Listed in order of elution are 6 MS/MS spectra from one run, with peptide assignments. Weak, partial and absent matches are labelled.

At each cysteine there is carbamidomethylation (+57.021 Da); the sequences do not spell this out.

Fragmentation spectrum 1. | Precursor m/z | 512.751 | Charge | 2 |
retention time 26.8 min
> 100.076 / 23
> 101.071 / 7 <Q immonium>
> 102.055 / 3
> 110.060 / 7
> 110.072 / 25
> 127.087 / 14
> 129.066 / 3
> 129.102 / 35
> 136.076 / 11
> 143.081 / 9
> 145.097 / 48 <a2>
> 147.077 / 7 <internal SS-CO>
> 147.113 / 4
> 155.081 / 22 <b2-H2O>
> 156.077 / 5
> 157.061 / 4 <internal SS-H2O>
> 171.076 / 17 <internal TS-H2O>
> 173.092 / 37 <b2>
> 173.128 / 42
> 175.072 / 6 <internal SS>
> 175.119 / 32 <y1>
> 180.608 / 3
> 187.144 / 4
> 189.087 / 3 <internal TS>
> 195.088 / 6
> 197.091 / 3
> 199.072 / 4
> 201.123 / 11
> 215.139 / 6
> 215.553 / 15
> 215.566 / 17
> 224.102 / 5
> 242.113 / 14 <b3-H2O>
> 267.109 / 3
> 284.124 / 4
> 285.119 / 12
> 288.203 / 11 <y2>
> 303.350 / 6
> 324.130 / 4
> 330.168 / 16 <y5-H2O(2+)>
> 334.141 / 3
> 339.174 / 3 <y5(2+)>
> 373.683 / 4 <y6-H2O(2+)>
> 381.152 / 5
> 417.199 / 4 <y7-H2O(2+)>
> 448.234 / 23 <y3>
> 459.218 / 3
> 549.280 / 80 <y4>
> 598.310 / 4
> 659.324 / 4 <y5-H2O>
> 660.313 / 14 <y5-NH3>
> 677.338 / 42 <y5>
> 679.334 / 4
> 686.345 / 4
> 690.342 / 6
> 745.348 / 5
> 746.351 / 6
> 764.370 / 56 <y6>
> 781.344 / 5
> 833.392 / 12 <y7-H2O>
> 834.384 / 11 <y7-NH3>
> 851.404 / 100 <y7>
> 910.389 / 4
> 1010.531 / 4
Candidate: ATSSQTCIR picked at isotope +1
Match probability: 99%

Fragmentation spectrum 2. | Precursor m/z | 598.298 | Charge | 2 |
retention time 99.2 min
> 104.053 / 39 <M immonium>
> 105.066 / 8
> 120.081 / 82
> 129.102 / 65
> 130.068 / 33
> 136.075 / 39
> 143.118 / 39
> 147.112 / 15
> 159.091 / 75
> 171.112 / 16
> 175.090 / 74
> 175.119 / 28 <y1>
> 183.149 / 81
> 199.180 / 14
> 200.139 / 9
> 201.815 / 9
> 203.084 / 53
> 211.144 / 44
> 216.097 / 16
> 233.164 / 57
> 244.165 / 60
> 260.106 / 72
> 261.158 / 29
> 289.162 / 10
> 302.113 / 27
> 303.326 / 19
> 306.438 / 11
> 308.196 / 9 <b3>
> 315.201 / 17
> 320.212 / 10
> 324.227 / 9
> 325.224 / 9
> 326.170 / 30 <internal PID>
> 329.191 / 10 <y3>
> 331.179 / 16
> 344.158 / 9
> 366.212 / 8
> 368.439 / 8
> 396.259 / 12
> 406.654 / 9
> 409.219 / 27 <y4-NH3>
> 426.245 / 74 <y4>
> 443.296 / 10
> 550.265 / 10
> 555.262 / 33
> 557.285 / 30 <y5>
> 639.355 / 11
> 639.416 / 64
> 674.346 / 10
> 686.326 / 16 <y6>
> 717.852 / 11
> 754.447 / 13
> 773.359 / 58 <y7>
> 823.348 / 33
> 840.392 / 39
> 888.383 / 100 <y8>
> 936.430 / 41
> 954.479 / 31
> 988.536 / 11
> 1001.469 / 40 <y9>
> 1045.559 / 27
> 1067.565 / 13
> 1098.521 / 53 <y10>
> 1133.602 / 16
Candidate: PPIDSEMPPGR
Match probability: 90%

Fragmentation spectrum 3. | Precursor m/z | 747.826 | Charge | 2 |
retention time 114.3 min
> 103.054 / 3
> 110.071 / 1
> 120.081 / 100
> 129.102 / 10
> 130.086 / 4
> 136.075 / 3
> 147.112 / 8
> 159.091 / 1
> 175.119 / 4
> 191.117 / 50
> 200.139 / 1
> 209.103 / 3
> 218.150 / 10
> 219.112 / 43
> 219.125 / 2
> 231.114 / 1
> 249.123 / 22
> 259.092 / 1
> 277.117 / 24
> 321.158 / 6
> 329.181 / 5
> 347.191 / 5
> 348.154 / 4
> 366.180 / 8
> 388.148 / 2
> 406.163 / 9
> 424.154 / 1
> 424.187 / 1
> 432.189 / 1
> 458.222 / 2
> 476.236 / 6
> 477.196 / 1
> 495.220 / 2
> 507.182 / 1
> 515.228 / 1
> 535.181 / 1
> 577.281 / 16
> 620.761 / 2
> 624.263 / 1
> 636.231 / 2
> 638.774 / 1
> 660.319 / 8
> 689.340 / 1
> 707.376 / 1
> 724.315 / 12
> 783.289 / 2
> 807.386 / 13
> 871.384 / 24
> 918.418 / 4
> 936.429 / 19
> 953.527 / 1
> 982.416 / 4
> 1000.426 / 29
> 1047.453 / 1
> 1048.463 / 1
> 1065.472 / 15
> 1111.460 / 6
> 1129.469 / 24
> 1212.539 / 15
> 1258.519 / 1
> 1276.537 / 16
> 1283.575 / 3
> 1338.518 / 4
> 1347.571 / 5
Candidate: unassigned

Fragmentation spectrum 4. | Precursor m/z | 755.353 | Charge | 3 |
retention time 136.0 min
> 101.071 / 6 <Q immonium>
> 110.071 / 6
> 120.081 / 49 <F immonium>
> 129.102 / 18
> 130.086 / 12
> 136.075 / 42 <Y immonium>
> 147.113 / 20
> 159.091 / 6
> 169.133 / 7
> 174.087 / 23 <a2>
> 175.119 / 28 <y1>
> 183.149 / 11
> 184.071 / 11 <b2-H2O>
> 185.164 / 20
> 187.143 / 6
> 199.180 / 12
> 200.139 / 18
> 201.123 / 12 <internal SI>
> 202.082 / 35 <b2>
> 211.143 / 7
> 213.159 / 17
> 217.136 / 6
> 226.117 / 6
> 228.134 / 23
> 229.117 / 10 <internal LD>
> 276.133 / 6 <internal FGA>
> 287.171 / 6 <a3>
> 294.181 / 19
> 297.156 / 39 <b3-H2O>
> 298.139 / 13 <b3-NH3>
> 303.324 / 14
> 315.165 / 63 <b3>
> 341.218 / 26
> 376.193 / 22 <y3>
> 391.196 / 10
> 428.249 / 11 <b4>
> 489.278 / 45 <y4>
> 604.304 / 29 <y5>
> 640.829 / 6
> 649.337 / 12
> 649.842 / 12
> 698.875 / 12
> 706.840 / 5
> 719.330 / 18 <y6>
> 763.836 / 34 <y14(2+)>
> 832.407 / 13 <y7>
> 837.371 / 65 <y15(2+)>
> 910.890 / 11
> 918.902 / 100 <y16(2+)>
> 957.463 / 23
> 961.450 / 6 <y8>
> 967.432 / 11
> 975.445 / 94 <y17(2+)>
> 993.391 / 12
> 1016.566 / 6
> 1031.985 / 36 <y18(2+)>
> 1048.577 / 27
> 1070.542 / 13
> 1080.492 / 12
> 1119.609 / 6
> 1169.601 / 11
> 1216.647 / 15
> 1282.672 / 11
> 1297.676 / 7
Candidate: NSIIYFGASAQEELDDISNR, carrying a sodium ion in place of a proton (+21.982 Da) at an undetermined site
Match probability: 90%

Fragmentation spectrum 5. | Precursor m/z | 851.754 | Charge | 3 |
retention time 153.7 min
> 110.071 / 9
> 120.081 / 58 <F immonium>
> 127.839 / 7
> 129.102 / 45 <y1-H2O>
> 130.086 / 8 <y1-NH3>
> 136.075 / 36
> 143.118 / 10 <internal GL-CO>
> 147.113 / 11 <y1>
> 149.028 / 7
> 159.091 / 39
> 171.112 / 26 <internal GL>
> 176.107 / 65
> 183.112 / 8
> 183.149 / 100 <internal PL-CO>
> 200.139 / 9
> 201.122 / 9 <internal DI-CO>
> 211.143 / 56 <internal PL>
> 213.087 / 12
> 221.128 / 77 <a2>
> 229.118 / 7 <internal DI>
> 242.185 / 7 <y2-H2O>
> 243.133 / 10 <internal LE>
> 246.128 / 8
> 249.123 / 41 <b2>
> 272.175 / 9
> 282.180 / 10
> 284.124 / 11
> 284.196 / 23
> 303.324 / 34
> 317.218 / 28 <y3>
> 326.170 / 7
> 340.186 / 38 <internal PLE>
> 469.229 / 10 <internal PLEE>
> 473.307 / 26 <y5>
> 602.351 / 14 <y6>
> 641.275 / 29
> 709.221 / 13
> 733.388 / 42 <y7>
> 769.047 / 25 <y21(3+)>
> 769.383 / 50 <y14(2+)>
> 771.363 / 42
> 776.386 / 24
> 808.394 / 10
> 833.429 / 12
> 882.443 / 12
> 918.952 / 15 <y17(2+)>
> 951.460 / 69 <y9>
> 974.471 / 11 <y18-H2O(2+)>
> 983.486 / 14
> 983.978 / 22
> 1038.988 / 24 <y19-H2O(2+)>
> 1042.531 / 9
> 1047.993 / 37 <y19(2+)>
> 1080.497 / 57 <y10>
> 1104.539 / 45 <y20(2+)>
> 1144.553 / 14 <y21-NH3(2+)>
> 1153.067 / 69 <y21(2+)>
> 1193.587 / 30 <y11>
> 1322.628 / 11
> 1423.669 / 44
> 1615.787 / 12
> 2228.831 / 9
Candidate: FTPLEEGELKTDIESMMQ[Deamidated]GVGLK
Match probability: 99%

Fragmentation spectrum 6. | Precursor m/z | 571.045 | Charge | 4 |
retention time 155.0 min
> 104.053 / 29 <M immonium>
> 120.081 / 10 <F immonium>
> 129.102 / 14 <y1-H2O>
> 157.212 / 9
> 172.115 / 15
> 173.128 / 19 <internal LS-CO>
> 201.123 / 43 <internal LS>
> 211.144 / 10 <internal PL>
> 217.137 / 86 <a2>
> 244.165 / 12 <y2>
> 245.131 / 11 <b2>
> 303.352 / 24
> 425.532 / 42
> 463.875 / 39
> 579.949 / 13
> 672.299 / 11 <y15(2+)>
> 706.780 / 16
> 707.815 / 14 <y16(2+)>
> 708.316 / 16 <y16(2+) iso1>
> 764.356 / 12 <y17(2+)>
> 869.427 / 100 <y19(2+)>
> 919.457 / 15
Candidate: MLSIVPLLAGGGLFETGAGGSAPK plus a calcium ion in place of two protons (+37.947 Da), site not determined
Match probability: 40%

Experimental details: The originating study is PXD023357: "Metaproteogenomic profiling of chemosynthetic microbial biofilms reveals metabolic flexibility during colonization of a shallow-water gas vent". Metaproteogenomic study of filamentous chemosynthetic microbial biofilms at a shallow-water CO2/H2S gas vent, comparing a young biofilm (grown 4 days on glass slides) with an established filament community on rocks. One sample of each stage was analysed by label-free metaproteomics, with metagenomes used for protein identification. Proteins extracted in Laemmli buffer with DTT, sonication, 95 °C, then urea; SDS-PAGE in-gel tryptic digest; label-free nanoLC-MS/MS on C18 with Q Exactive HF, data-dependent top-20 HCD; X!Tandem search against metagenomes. Recorded for this sample: organism: microbial mat metagenome (Epsilon- and Gammaproteobacteria); material: filamentous microbial biofilm; setting: shallow-water marine gas vent, about 3 m depth; extract: total protein, Laemmli buffer and urea, in-gel trypsin digest; method: label-free nanoLC-MS/MS, C18, Q Exactive HF, data-dependent acquisition. The proteins had been digested by trypsin.